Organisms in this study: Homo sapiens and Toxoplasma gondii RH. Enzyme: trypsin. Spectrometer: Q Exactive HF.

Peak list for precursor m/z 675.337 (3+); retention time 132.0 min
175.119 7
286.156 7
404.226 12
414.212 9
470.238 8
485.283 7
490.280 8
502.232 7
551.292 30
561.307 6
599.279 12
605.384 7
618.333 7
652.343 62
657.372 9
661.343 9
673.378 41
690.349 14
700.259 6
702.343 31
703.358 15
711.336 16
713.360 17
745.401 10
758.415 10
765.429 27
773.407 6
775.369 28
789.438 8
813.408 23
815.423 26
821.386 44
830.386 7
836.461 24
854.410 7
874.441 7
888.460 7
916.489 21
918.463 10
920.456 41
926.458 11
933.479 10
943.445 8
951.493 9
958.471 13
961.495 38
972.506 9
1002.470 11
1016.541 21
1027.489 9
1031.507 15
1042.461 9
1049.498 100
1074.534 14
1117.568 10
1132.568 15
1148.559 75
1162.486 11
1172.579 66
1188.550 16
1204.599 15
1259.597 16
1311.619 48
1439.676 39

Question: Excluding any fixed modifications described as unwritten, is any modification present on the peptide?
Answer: No, none.

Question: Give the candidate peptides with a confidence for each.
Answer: TAANVQQYVEVMEEERK, good

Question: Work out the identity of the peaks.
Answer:
mz,ion
470.238,NVQQ internal
561.307,y4
690.349,y5
711.336,y11-H2O++
713.360,b7
775.369,y12-H2O++
821.386,y6
920.456,y7
926.458,y15++
958.471,b9-NH3
1049.498,y8
1148.559,y9
1311.619,y10
1439.676,y11
Likely interfering peptide: KVWATATEDADALTFGATR (3+), giving y1 175.119, y4 404.226, y5 551.292, y6 652.343, b6 657.372, y7 765.429, y8 836.461, y9 951.493, b12 1259.597